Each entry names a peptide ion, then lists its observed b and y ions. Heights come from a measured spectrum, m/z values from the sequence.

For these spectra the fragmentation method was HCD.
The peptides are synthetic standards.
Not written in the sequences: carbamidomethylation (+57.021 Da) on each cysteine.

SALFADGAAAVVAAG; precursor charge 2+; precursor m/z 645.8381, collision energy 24
147.076 75 y2
159.076 31 b2
218.114 43 y3
272.160 100 b3
317.182 31 y4
419.229 33 b4
490.266 33 b5
733.352 18 b8
804.389 20 b9
875.426 51 b10
974.494 96 b11
1073.563 43 b12
1144.600 31 b13

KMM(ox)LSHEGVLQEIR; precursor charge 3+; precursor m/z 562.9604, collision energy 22
175.119 10 y1
260.143 2 b2
273.156 2 y4++
288.203 58 y2
329.698 10 y5++
372.680 37 b6++
379.232 2 y6++
407.178 1 b3
417.246 13 y3
437.202 81 b7++
465.712 45 b8++
472.264 19 y8++
515.246 100 b9++
520.262 5 b4
540.793 8 y9++
545.304 45 y4
571.788 48 b10++
584.309 6 y10++
607.294 4 b5
635.818 15 b11++
640.852 5 y11++
658.388 60 y5
700.339 53 b12++
714.369 17 y12++
744.353 15 b6
756.881 6 b13++
779.889 58 y13++
814.478 40 y7
930.417 1 b8
943.521 15 y8
1029.486 4 b9

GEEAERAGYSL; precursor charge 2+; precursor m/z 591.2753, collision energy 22
132.102 15 y1
187.071 48 b2
219.134 93 y2
316.114 17 b3
387.151 8 b4
482.212 10 b9++
498.243 26 y9++
510.256 8 y5
525.728 40 b10++
666.357 20 y6
672.295 17 b6
743.332 18 b7
795.400 33 y7
800.353 28 b8
866.437 53 y8
963.417 100 b9
995.479 41 y9
1050.449 24 b10

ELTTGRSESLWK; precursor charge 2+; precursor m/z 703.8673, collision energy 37
147.113 82 y1
243.134 25 b2
333.192 80 y2
344.182 2 b3
446.276 6 y3
532.280 2 y9++
533.308 9 y4
582.804 12 y10++
630.815 6 b11++
639.346 13 y11++
658.352 8 b6
749.383 5 y6
874.427 23 b8
961.458 63 b9
1063.553 24 y9
1074.543 100 b10
1164.601 42 y10
1260.622 24 b11
1277.685 3 y11

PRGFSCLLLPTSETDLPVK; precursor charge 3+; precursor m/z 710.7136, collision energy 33
147.113 31 y1
246.181 7 y2
254.161 6 b2
343.234 56 y3
353.160 17 b6++
409.703 33 b7++
456.318 31 y4
466.245 14 b8++
543.787 42 y10++
545.283 11 b5
571.345 7 y5
672.393 13 y6
705.314 37 b6
801.435 11 y7
818.398 85 b7
888.467 34 y8
931.482 91 b8
989.515 28 y9
1044.566 42 b9
1086.568 100 y10
1199.652 7 y11

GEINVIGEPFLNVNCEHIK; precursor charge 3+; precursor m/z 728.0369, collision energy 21
147.113 5 y1
187.071 5 b2
300.155 7 b3
414.198 6 b4
513.267 25 b5
626.351 12 b6
685.848 21 y11++
778.880 66 y13++
835.422 100 y14++
884.956 22 y15++
941.978 29 y16++
998.520 9 y17++

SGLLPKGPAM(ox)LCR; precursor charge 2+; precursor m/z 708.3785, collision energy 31
145.061 1 b2
175.119 5 y1
258.145 89 b3
327.203 1 b7++
335.150 2 y2
371.229 10 b4
382.183 1 y6++
410.694 1 y7++
448.234 2 y3
468.282 2 b5
474.741 10 y8++
523.268 100 y9++
579.810 18 y10++
595.269 1 y4
596.377 1 b6
636.352 2 y11++
653.398 6 b7
664.862 1 y12++
666.306 1 y5
763.359 13 y6
820.380 40 y7
948.475 8 y8
1045.528 68 y9

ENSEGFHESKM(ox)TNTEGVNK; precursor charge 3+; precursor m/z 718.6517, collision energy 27
147.113 24 y1
244.093 22 b2
261.156 47 y2
331.125 10 b3
417.246 36 y4
546.288 10 y5
569.282 11 y10++
612.798 24 y11++
647.336 22 y6
677.319 12 y12++
745.849 45 y13++
761.379 22 y7
819.383 14 y14++
847.894 68 y15++
862.427 36 y8
912.415 41 y16++
947.400 20 b17++
955.931 100 y17++
1004.421 12 b18++
1009.462 19 y9
1012.953 16 y18++
1145.486 11 b10

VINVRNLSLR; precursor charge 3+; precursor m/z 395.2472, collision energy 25
175.119 2 y1
213.160 4 b2
288.203 1 y2
327.203 1 b3
348.711 1 b6++
375.235 1 y3
379.735 1 y6++
429.269 4 y7++
486.291 100 y8++
488.319 1 y4
542.833 45 y9++
602.362 1 y5
696.415 1 b6

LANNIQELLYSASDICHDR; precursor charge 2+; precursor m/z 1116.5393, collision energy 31
175.119 6 y1
299.171 6 b3
413.214 35 b4
427.205 6 y3
526.298 21 b5
587.235 10 y4
700.320 29 y5
783.400 22 b7
815.346 6 y6
902.378 22 y7
973.416 31 y8
1060.448 85 y9
1223.511 100 y10
1336.595 62 y11
1449.679 37 y12
1578.722 19 y13
1706.780 29 y14

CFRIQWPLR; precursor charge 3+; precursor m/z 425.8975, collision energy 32
175.119 40 y1
193.132 12 y3++
232.607 4 b3++
288.203 13 y2
289.149 2 b4++
308.106 2 b2
353.179 4 b5++
385.256 100 y3
464.207 19 b3
484.793 15 y7++
558.327 26 y8++
571.335 26 y4
577.292 16 b4
699.394 4 y5
705.350 34 b5
812.478 3 y6
891.429 2 b6

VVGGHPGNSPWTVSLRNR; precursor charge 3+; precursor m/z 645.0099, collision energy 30
175.119 3 y1
199.144 4 b2
289.162 1 y2
423.251 3 y7++
450.246 12 b5
564.817 2 y9++
608.333 1 y10++
644.825 5 b13++
665.355 1 y11++
693.865 6 y12++
742.392 100 y13++
805.395 1 b9
810.921 3 y14++
839.432 3 y15++
867.943 27 y16++
917.477 1 y17++